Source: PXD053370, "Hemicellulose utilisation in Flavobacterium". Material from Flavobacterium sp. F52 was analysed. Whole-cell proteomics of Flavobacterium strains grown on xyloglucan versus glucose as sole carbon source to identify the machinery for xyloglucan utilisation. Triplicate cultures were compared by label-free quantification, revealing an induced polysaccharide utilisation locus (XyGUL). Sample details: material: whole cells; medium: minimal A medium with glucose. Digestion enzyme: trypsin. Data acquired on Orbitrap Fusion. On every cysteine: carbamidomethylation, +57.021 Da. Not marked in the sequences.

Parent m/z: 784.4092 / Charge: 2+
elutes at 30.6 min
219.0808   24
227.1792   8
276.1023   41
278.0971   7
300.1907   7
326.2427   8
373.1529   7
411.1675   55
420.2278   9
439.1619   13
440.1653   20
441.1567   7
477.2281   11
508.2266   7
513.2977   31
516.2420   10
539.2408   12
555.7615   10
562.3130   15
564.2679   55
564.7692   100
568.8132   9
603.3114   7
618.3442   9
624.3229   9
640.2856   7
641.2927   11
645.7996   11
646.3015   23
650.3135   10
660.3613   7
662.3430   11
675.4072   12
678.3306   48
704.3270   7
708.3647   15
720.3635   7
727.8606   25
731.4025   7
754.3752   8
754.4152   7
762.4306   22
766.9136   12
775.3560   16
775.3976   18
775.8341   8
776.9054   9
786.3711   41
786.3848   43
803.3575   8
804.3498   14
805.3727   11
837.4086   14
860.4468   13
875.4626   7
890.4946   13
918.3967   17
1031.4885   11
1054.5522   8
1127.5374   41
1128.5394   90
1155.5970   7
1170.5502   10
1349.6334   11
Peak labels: 513.30 [b5] | 624.32 [b12-17^2] | 660.36 [b6] | 678.33 [y12^2] | 708.36 [y6] | 727.86 [y13^2] | 731.40 [b7] | 775.40 [precursor-18^2] | 837.41 [y7] | 860.45 [b8] | 1170.55 [y10]
Likeliest peptide: LVGKDFAEGFTVER, probability 99%
Monoisotopic mass: 1566.8042 Da
Intensity explained: 17%
Backbone bonds with an ion: 7 of 13
Observed mass: 1566.804 Da
Order taken from the database: G3-K4, G9-R14
Further peaks fit a co-eluting peptide: SMGYPLNYYDNTK/2 at m/z 783.35, with 219.08 [b2] | 276.10 [b3] | 439.16 [b4] | 477.23 [y4] | 640.29 [y5] | 803.36 [y6] | 1127.54 [y9]